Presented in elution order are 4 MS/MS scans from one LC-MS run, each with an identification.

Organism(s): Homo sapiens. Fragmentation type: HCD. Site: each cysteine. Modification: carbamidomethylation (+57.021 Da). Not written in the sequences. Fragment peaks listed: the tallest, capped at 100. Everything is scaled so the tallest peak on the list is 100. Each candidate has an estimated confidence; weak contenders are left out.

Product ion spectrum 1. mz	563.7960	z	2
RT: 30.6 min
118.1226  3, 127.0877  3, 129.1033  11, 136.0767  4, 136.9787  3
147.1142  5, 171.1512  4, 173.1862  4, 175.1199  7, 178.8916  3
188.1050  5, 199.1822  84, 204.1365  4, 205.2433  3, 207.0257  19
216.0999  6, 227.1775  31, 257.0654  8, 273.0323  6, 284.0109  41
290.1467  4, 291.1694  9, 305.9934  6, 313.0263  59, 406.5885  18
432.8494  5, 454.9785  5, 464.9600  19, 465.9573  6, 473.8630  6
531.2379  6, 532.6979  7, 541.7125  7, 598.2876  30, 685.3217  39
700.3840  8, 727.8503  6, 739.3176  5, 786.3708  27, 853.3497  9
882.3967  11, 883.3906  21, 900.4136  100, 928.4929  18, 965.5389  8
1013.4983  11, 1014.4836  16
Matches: {"ILNTSGSYSGK": "99%"}
PTMs: none; Intensity explained: 55%; From protein: Tribbles homolog 2 (TRIB2, Q92519)
Explained peaks:
- 129.1033: y1-H2O
- 136.0767: imm(Y)
- 147.1142: y1
- 188.1050: NT-CO internal
- 199.1822: a2
- 204.1365: y2
- 216.0999: NT internal
- 227.1775: b2
- 291.1694: y3
- 598.2876: y6
- 685.3217: y7
- 786.3708: y8
- 882.3967: y9-H2O
- 883.3906: y9-NH3
- 900.4136: y9
- 1013.4983: y10

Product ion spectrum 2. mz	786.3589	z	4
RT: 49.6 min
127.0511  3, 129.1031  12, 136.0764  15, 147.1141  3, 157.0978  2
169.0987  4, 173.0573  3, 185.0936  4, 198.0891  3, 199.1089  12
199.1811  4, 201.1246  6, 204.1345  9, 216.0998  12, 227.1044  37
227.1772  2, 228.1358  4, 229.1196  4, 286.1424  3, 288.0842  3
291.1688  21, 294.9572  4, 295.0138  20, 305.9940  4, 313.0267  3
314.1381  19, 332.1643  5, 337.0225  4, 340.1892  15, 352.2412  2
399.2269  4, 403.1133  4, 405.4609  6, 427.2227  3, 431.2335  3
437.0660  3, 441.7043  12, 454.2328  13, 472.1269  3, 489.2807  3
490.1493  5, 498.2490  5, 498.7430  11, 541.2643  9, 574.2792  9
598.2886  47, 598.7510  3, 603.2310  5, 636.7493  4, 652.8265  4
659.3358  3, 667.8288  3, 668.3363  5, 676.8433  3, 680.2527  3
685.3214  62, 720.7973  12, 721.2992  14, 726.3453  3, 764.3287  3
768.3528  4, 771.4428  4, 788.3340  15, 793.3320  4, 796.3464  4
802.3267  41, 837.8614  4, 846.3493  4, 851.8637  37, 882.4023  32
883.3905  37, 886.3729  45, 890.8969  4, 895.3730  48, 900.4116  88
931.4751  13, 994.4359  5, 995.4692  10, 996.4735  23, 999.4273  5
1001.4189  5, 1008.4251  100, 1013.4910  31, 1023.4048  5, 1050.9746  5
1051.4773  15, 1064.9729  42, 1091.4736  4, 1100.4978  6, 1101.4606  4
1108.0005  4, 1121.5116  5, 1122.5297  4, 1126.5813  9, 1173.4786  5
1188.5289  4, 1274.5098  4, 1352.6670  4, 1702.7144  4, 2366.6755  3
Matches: {"[Carbamyl]-DDDSLSDKHGCPAYVSPEILNTSGSYSGK": "90%"}
PTMs: carbamylation on the N-terminus; Intensity explained: 44%; From protein: Tribbles homolog 2 (TRIB2, Q92519)
Explained peaks:
- 129.1031: y1-H2O
- 136.0764: imm(Y)
- 147.1141: y1
- 204.1345: y2
- 291.1688: y3
- 314.1381: SPE internal
- 332.1643: PAY internal
- 340.1892: PEI internal
- 427.2227: SPEI internal
- 431.2335: PAYV internal
- 441.7043: y9-H2O++
- 454.2328: y4
- 498.2490: y10-H2O++
- 498.7430: y10-NH3++
- 541.2643: y5
- 598.2886: y6
- 667.8288: y13-H2O++
- 668.3363: y13-NH3++
- 676.8433: y13++
- 685.3214: y7
- 721.2992: b13++
- 768.3528: y8-H2O
- 882.4023: y9-H2O
- 883.3905: y9-NH3
- 900.4116: y9
- 995.4692: y28+++
- 996.4735: y10-NH3
- 999.4273: b28+++
- 1013.4910: y10
- 1126.5813: y11
- 1352.6670: y13

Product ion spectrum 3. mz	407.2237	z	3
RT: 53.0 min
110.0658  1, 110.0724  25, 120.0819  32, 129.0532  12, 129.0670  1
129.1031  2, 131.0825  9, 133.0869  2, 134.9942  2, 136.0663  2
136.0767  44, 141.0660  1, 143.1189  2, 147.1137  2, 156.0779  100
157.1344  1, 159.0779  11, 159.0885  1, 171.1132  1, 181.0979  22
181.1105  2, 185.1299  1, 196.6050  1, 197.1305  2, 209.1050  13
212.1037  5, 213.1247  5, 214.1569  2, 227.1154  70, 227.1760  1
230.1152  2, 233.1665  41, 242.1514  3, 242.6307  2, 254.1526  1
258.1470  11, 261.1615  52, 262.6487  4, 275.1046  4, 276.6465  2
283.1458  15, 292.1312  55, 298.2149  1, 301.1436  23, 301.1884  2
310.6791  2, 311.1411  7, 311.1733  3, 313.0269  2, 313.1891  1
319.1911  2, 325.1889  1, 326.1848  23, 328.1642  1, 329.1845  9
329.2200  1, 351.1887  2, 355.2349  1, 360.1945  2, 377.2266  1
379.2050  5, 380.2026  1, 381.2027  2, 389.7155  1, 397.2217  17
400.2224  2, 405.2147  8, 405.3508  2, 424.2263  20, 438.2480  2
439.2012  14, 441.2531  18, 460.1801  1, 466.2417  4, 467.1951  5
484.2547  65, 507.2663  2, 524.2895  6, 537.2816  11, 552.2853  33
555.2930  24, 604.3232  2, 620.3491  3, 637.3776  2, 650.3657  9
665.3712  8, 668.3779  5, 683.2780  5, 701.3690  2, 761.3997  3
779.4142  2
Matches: {"LFYQIASAVAH": "99%"}
PTMs: none; Intensity explained: 82%; From protein: Tribbles homolog 2 (TRIB2, Q92519)
Explained peaks:
- 110.0724: imm(H)
- 120.0819: imm(F)
- 131.0825: AS-CO internal
- 136.0767: imm(Y)
- 141.0660: AS-H2O internal
- 143.1189: AV-CO internal
- 156.0779: y1
- 157.1344: IA-CO internal
- 159.0779: AS internal
- 171.1132: AV internal
- 185.1299: IA internal
- 209.1050: y2-H2O
- 212.1037: ASA-H2O internal
- 214.1569: QI-CO internal
- 227.1154: y2
- 230.1152: ASA internal
- 233.1665: a2
- 242.1514: QI internal
- 242.6307: y5++
- 258.1470: SAV internal
- 261.1615: b2
- 283.1458: FY-CO internal
- 292.1312: YQ internal
- 311.1411: FY internal
- 313.1891: QIA internal
- 326.1848: y3
- 329.1845: ASAV internal
- 389.7155: y8-H2O++
- 397.2217: y4
- 400.2224: QIAS internal
- 405.2147: YQI internal
- 424.2263: b3
- 439.2012: FYQ internal
- 466.2417: y5-H2O
- 484.2547: y5
- 524.2895: a4
- 537.2816: y6-H2O
- 552.2853: b4
- 555.2930: y6
- 637.3776: a5
- 650.3657: y7-H2O
- 665.3712: b5
- 668.3779: y7
- 779.4142: y8-NH3

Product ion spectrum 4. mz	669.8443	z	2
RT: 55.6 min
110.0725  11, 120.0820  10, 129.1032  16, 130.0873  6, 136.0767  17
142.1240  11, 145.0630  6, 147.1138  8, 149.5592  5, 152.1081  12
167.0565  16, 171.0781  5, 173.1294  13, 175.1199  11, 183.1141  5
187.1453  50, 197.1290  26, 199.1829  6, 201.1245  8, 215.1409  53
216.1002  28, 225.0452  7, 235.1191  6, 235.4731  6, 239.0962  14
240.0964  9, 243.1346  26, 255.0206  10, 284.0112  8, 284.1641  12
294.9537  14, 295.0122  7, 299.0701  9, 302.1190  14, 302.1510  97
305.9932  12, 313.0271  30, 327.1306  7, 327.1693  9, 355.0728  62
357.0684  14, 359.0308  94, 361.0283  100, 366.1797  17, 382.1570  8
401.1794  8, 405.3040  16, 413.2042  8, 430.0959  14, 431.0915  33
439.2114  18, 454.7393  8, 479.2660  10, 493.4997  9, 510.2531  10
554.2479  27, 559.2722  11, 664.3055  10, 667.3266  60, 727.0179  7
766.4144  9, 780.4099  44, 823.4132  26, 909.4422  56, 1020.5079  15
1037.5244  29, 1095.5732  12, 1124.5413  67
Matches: {"LTSQEILDHPW": "99%"}
PTMs: none; Intensity explained: 48%; From protein: Tribbles homolog 2 (TRIB2, Q92519)
Explained peaks:
- 110.0725: imm(H)
- 187.1453: a2
- 197.1290: b2-H2O
- 215.1409: b2
- 216.1002: SQ internal
- 235.1191: HP internal
- 243.1346: EI internal
- 284.1641: b3-H2O
- 302.1510: y2
- 366.1797: LDH internal
- 413.2042: b4-NH3
- 439.2114: y3
- 479.2660: ILDH internal
- 510.2531: b9-H2O++
- 554.2479: y9-NH3++
- 559.2722: b5
- 667.3266: y5
- 780.4099: y6
- 909.4422: y7
- 1020.5079: b9-NH3
- 1037.5244: b9
- 1124.5413: y9